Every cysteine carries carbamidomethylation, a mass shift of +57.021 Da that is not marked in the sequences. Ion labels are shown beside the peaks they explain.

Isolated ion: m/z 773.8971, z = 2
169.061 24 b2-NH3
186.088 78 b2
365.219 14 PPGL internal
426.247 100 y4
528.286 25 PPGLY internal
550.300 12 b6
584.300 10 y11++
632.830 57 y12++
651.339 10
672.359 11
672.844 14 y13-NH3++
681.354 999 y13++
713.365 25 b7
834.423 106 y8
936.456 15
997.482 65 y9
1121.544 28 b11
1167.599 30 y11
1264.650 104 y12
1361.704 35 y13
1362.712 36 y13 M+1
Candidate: GQPPGLYPSSHPPGR (prob. 90%)
Modifications: none | Precursor error: +7.0 ppm | Explained intensity: 98% | Backbone bonds with an ion: 6 of 14 | Organism: Homo sapiens | Precursor neutral mass: 1545.780 Da

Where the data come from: Sample species: Homo sapiens. Spectra were acquired by HCD fragmentation.